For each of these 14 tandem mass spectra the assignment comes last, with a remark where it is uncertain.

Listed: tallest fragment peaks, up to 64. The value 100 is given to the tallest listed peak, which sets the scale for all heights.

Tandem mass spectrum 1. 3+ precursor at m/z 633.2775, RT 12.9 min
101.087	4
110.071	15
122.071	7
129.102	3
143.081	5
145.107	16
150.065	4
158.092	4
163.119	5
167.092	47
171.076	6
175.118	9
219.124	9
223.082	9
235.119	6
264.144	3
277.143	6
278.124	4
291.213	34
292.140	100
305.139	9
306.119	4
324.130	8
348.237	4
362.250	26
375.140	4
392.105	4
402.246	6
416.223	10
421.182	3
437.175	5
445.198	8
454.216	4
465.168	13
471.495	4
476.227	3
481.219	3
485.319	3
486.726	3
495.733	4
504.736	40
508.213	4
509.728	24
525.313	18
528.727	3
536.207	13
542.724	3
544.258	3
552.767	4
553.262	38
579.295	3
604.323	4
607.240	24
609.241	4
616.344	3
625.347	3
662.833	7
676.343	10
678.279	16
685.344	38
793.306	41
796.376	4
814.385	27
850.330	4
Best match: [+144.1021]-C[+57.0215]C[+57.0215]AAADPH[+57.0215]EC[+57.0215]YAK[+144.1021] (moderate)
Peaks accounted for:
291.213  y1
362.250  y2
525.313  y3
685.344  y4
814.385  y5
504.736  y6^2
553.262  y7^2
305.139  b1
465.168  b2
536.207  b3
607.240  b4
678.279  b5
793.306  b6
542.724  b8^2
796.376  y5-H2O
495.733  y6-H2O^2
544.258  y7-H2O^2
277.143  a1
437.175  a2
508.213  a3
143.081  internal AA
264.144  internal PH[+57.0215]-CO
292.140  internal PH[+57.0215]
306.119  internal H[+57.0215]E-H2O
324.130  internal H[+57.0215]E
421.182  internal PH[+57.0215]E
110.071  imm H
145.107  tag ion

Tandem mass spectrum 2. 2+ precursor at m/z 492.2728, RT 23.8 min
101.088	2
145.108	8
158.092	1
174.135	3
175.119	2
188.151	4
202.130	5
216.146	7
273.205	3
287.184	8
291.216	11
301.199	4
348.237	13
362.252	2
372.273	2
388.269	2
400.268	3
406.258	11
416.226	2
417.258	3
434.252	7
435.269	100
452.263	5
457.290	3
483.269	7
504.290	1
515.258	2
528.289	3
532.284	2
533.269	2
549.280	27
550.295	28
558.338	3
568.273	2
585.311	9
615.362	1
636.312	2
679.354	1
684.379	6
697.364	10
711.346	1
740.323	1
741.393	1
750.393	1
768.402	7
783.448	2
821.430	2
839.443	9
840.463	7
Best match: [+144.1021]-AAFN[+0.9840]SGK[+144.1021] (very strong)
Elemental formula: C38[13C]6H70N10[15N]2O13 | Share of listed intensity explained: 75% | Cleavages seen: 6 of 6 | From protein: Glyceraldehyde-3-phosphate dehydrogenase (GAPDH, P04406)
Peaks accounted for:
291.216  y1
348.237  y2
435.269  y3
550.295  y4
697.364  y5
768.402  y6
216.146  b1
287.184  b2
434.252  b3
549.280  b4
636.312  b5
273.205  y1-H2O
417.258  y3-H2O
532.284  y4-H2O
533.269  y4-NH3
679.354  y5-H2O
750.393  y6-H2O
188.151  a1
406.258  a3
483.269  prec-H2O^2
145.108  tag ion

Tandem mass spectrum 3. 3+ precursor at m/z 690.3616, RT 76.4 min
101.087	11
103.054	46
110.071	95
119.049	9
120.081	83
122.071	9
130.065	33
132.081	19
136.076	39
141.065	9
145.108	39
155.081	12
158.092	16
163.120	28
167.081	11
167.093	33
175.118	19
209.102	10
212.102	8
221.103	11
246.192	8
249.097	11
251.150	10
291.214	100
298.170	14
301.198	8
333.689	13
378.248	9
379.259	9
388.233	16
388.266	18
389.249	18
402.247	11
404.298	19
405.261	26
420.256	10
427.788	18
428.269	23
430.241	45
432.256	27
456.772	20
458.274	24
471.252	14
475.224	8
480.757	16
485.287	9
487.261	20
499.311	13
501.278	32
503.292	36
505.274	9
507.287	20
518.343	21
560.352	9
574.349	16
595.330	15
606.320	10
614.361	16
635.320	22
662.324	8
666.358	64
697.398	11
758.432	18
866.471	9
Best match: [+144.1021]-ALEHAFQLEHIMDLTR at M+1 (very weak)
Peaks accounted for:
175.118  y1
389.249  y3
635.320  y5
458.274  b3
595.330  b4
298.170  b4^2
666.358  b5
333.689  b5^2
471.252  b7^2
158.092  y1-NH3
110.071  imm H
120.081  imm F
145.108  tag ion

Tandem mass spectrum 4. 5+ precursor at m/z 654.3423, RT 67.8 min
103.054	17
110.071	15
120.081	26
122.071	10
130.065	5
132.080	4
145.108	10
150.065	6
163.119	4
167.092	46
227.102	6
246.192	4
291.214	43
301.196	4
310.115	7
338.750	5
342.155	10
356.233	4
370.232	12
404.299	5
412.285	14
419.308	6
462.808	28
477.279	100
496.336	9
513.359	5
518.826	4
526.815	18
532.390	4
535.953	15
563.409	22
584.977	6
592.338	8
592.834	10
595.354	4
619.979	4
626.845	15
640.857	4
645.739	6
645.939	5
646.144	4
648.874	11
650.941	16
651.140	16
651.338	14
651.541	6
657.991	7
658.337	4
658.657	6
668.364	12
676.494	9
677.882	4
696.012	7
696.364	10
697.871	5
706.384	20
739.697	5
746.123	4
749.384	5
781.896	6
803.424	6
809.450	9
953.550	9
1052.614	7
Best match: [+144.1021]-LVRPEVDVMC[+57.0215]TAFH[+57.0215]DNEETFLK[+144.1021]K[+144.1021] (moderate)
Peaks accounted for:
291.214  y1
563.409  y2
676.494  y3
338.750  y3^2
412.285  y4^2
462.808  y5^2
648.874  y8^2
706.384  y9^2
803.424  y10^2
535.953  y10^3
584.977  y11^3
513.359  b3
370.232  b5^2
953.550  b7
477.279  b7^2
1052.614  b8
526.815  b8^2
592.338  b9^2
657.991  b15^3
697.871  y9-NH3^2
496.336  b3-NH3
749.384  b12-H2O^2
650.941  prec-NH3^5
227.102  internal PE
310.115  internal H[+57.0215]D
342.155  internal FH[+57.0215]
110.071  imm H
120.081  imm F
145.108  tag ion
592.834  b9^2 13C
651.140  prec-NH3^5 13C
651.338  prec-NH3^5 13C2
651.541  prec-NH3^5 13C3

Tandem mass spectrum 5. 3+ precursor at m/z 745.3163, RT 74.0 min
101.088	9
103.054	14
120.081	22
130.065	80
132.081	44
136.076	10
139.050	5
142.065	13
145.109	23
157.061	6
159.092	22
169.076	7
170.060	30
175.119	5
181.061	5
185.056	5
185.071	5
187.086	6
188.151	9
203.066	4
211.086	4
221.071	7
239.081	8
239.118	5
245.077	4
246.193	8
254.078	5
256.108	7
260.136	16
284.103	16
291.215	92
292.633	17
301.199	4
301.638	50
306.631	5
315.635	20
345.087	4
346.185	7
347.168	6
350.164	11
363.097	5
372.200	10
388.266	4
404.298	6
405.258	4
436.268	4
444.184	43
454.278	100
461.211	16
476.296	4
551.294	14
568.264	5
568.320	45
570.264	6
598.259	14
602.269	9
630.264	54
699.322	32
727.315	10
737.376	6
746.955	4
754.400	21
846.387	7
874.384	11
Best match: [+144.1021]-DSD[-18.0106]WPFC[+57.0215]SDEDWNYK[+144.1021] (strong)
Elemental formula: C95[13C]6H132N22[15N]2O32S | Share of listed intensity explained: 57% | Cleavages seen: 10 of 14 | From protein: Fibrinogen alpha chain (FGA, P02671)
Peaks accounted for:
291.215  y1
454.278  y2
568.320  y3
754.400  y4
260.136  b1
347.168  b2
444.184  b3
630.264  b4
727.315  b5
874.384  b6
436.268  y2-H2O
551.294  y3-NH3
737.376  y4-NH3
602.269  a4
699.322  a5
846.387  a6
157.061  internal SD[-18.0106]-CO
185.056  internal SD[-18.0106]
203.066  internal SD
245.077  internal DE
256.108  internal D[-18.0106]W-CO
284.103  internal D[-18.0106]W
345.087  internal C[+57.0215]SD-H2O
363.097  internal C[+57.0215]SD
120.081  imm F
136.076  imm Y
159.092  imm W
145.109  tag ion

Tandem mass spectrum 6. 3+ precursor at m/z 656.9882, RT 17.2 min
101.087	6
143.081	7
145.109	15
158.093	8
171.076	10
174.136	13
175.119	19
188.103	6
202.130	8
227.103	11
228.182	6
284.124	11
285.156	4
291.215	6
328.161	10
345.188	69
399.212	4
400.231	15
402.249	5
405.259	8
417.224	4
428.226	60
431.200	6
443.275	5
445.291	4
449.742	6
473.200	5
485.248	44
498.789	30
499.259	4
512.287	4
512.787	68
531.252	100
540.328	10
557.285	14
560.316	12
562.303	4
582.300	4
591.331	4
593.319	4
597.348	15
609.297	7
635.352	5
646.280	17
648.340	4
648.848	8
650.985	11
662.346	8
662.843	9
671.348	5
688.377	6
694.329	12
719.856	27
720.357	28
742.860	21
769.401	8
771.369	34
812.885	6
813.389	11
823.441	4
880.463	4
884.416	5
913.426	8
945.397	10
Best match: [+144.1021]-GPEGPP[+15.9949]GK[+144.1021]P[+15.9949]GEDGEP[+15.9949]GR (moderate)
Peaks accounted for:
175.119  y1
345.188  y3
531.252  y5
646.280  y6
945.397  y9
473.200  y9^2
609.297  y10^2
694.329  y12^2
742.860  y13^2
771.369  y14^2
884.416  y16^2
202.130  b1
428.226  b3
485.248  b4
582.300  b5
512.787  b8^2
662.346  b11^2
719.856  b12^2
812.885  b14^2
158.093  y1-NH3
328.161  y3-NH3
174.136  a1
400.231  a3
650.985  prec-H2O^3
143.081  internal P[+15.9949]G-CO
171.076  internal P[+15.9949]G
227.103  internal PE
284.124  internal PEG
443.275  internal P[+15.9949]GK[+144.1021]
540.328  internal PP[+15.9949]GK[+144.1021]
145.109  tag ion
662.843  b11^2 13C
720.357  b12^2 13C
813.389  b14^2 13C

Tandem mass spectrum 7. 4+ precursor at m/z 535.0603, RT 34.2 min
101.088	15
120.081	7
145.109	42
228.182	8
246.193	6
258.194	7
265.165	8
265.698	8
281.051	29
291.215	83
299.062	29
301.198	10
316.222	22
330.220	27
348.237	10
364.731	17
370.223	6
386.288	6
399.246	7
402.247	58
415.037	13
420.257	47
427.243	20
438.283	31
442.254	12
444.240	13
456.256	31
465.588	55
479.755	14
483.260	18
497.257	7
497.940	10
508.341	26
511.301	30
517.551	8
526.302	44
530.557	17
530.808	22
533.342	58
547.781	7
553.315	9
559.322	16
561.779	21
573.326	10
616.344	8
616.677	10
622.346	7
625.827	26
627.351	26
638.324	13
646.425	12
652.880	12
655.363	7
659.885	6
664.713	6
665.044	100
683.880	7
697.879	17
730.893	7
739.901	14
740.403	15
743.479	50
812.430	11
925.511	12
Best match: [+144.1021]-LK[+144.1021]EC[+71.0371]C[+57.0215]EK[+144.1021]PLLEK[+144.1021] (strong)
Elemental formula: C83[13C]12H165N21[15N]4O25S2 | Share of listed intensity explained: 51% | Cleavages seen: 11 of 11 | From protein: Albumin (ALB, P02768)
Peaks accounted for:
291.215  y1
420.257  y2
533.342  y3
646.425  y4
743.479  y5
508.341  y6^2
652.880  y8^2
739.901  y9^2
627.351  y11^3
258.194  b1
265.698  b2^2
330.220  b3^2
497.257  b5^2
561.779  b6^2
697.879  b7^2
465.588  b7^3
497.940  b8^3
573.326  b10^3
616.344  b11^3
402.247  y2-H2O
730.893  y9-H2O^2
530.557  prec-H2O^4
530.808  prec-NH3^4
145.109  tag ion
616.677  b11^3 13C
740.403  y9^2 13C

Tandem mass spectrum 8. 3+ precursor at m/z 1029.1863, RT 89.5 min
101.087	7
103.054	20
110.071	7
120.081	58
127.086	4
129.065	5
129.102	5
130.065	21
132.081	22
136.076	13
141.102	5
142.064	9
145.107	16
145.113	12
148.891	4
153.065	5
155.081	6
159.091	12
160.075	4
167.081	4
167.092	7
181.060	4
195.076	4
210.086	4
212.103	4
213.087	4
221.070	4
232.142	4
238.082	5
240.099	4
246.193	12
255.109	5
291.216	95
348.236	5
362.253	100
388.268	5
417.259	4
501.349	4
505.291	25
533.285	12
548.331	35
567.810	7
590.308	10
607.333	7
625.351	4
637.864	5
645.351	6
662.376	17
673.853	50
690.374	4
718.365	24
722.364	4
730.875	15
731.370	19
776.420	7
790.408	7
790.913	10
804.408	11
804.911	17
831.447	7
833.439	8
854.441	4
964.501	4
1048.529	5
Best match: [+144.1021]-SGAFGHLFRPDNFIFGQSGAGNNWAK[+144.1021] at M+2 (strong)
Elemental formula: C136[13C]6H203N39[15N]2O37 | Share of listed intensity explained: 44% | Cleavages seen: 9 of 25 | From protein: Tubulin beta-3 chain (TUBB3, Q13509)
Peaks accounted for:
291.216  y1
362.253  y2
548.331  y3
662.376  y4
776.420  y5
833.439  y6
1048.529  y9
232.142  b1
722.364  b12^2
645.351  y4-NH3
129.065  internal GA
213.087  internal PD
417.259  internal LFR
110.071  imm H
120.081  imm F
159.091  imm W

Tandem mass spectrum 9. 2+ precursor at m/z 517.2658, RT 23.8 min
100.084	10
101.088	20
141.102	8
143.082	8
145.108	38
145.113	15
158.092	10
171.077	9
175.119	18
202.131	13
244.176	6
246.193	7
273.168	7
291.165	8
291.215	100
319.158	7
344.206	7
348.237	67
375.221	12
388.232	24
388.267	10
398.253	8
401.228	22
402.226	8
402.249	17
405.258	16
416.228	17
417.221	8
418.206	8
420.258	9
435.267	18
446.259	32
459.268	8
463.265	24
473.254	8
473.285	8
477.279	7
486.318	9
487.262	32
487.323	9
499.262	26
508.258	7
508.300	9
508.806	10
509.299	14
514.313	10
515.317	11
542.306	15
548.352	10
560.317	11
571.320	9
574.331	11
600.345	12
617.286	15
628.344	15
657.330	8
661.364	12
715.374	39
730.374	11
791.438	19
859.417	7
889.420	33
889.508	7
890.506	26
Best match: [+144.1021]-C[+71.0371]SGPGLER (weak)
Peaks accounted for:
175.119  y1
571.320  y5
628.344  y6
715.374  y7
319.158  b1
617.286  b5
730.374  b6
859.417  b7
158.092  y1-NH3
291.165  a1
508.258  prec-H2O^2

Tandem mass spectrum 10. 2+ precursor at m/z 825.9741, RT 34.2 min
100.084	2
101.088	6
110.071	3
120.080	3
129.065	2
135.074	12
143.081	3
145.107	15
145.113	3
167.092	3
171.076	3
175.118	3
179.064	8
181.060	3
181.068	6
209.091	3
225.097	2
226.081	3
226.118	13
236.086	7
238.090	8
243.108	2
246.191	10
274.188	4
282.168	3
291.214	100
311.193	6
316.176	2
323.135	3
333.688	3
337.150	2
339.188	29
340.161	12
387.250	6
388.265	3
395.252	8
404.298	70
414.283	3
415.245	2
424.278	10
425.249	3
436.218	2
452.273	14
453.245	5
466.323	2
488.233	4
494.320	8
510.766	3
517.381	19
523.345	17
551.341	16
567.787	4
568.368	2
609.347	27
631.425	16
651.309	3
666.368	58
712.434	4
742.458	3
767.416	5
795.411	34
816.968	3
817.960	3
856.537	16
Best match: [+144.1021]-H[+57.0215]LVDEPQNLIK[+144.1021] (moderate)
Peaks accounted for:
291.214  y1
404.298  y2
517.381  y3
631.425  y4
856.537  y6
339.188  b1
452.273  b2
551.341  b3
666.368  b4
795.411  b5
510.766  b7^2
567.787  b8^2
274.188  y1-NH3
742.458  y5-NH3
311.193  a1
424.278  a2
523.345  a3
767.416  a5
816.968  prec-H2O^2
226.118  internal PQ
243.108  internal QN
340.161  internal PQN
453.245  internal PQNL
110.071  imm H
145.107  tag ion

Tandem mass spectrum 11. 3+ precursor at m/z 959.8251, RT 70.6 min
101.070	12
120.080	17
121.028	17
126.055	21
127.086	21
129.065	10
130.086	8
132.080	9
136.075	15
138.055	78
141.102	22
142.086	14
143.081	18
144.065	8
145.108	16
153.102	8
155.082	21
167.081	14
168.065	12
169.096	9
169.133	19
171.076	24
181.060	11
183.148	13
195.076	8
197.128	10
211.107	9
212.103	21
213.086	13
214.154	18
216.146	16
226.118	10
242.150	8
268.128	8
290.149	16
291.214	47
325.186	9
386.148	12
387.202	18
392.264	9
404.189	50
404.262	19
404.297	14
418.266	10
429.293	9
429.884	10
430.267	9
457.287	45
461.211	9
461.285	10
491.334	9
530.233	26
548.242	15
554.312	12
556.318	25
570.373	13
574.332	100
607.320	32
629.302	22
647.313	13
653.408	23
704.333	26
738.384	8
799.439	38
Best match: [+144.1021]-GSDGSVGPVGPAGPIGSAGPP[+15.9949]GFPGAP[+15.9949]GP[+15.9949]K[+144.1021] (very weak)
Peaks accounted for:
291.214  y1
404.262  y2
461.285  y3
574.332  y4
799.439  y7
607.320  y11^2
404.189  b3
461.211  b4
548.242  b5
647.313  b6
704.333  b7
556.318  y4-H2O
530.233  b5-H2O
629.302  b6-H2O
226.118  internal GPA
268.128  internal GPP[+15.9949]
325.186  internal VGPA
120.080  imm F
145.108  tag ion

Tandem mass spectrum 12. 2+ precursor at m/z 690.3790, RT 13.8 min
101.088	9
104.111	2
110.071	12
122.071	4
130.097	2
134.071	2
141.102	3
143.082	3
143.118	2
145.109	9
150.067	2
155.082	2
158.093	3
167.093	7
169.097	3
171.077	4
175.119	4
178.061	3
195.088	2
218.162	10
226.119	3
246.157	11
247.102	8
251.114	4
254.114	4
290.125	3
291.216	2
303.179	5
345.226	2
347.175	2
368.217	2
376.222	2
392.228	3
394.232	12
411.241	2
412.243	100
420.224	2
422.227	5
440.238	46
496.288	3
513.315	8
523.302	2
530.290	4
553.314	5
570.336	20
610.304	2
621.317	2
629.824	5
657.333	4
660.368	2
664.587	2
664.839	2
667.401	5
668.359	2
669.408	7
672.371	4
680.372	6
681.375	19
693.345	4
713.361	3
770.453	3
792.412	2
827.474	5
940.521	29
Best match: [+144.1021]-TGHP[+15.9949]GTVGPAGIR (strong)
Elemental formula: C56[13C]3H98N19[15N]O18 | Share of listed intensity explained: 78% | Cleavages seen: 10 of 12 | From protein: Collagen alpha-2(I) chain (COL1A2, P08123)
Peaks accounted for:
175.119  y1
345.226  y3
513.315  y5
570.336  y6
669.408  y7
770.453  y8
827.474  y9
940.521  y10
246.157  b1
303.179  b2
440.238  b3
610.304  b5
158.093  y1-NH3
496.288  y5-NH3
553.314  y6-NH3
530.290  y11-H2O^2
422.227  b3-H2O
693.345  b6-H2O
347.175  b6-H2O^2
792.412  b7-H2O
218.162  a1
412.243  a3
681.375  prec-H2O^2
141.102  internal PA-CO
143.082  internal P[+15.9949]G-CO
155.082  internal GP
167.093  internal GH-CO
169.097  internal PA
171.077  internal P[+15.9949]G
195.088  internal GH
226.119  internal GPA
251.114  internal HP[+15.9949]
110.071  imm H
145.109  tag ion

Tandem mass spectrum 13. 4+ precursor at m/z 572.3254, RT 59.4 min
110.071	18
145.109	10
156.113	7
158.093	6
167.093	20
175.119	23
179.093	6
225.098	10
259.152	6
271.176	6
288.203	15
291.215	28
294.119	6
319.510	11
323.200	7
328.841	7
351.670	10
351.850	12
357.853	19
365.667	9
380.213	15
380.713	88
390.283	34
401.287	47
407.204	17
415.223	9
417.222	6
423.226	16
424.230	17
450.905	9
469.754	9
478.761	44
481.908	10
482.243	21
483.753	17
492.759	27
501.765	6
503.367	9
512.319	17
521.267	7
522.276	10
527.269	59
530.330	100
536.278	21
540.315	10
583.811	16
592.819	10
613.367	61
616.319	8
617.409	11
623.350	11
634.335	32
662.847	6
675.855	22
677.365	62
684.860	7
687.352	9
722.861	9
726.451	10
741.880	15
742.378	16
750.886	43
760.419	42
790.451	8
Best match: [+144.1021]-FDEH[+57.0215]QSK[+144.1021]PEILNLVK[+144.1021] (very weak); [+144.1021]-FDE[+57.0215]HQSK[+144.1021]PEILNLVK[+144.1021] (very weak)
Peaks accounted for for the leading candidate:
291.215  y1
390.283  y2
503.367  y3
617.409  y4
407.204  b2
365.667  b4^2
481.908  b9^3
110.071  imm H
145.109  tag ion

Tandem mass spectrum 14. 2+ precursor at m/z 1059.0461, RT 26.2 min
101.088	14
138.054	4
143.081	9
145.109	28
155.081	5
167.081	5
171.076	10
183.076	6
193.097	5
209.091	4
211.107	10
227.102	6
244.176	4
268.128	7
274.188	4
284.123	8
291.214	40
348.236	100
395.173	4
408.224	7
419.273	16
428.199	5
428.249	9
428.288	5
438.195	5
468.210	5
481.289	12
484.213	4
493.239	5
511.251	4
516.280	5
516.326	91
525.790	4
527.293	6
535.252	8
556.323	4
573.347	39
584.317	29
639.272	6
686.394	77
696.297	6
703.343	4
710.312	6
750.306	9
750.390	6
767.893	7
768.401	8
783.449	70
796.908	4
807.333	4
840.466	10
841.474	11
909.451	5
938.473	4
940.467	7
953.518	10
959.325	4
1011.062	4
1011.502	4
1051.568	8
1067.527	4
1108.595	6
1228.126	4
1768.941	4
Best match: [+144.1021]-VGP[+15.9949]P[+15.9949]GPSGNAGPP[+15.9949]GPP[+15.9949]GPAGK[+144.1021] (moderate)
Peaks accounted for:
291.214  y1
348.236  y2
419.273  y3
516.326  y4
573.347  y5
686.394  y6
783.449  y7
840.466  y8
953.518  y9
525.790  y10^2
244.176  b1
527.293  b4
584.317  b5
768.401  b7
1067.527  b11
274.188  y1-NH3
556.323  y5-NH3
750.390  b7-H2O
143.081  internal GP[+15.9949]-CO
155.081  internal GP
171.076  internal GP[+15.9949]
211.107  internal PP[+15.9949]
227.102  internal P[+15.9949]P[+15.9949]
268.128  internal P[+15.9949]GP
284.123  internal GP[+15.9949]P[+15.9949]
438.195  internal P[+15.9949]GPP[+15.9949]G
468.210  internal P[+15.9949]P[+15.9949]GPS
484.213  internal PSGNAG
493.239  internal PP[+15.9949]GPAG
535.252  internal PP[+15.9949]GPP[+15.9949]G
145.109  tag ion

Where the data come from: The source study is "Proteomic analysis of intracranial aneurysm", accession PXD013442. Species sampled: Homo sapiens. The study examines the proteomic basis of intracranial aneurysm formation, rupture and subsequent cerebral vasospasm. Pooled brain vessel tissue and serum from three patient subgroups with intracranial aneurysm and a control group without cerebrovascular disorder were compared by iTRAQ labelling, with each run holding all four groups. Pooled tissue disrupted in liquid nitrogen, lysed in 0.5% SDS/100 mM TEAB, BCA assay; serum pooled and depleted with MARS-14 column; iTRAQ labelling; LC-MS/MS on LTQ Orbitrap. Sample conditions: material: brain vessel tissue; groups in itraq mix: control and three intracranial aneurysm subgroups (pooled). Enzyme used for proteolysis: trypsin. Fragmentation: HCD; instrument: LTQ Orbitrap.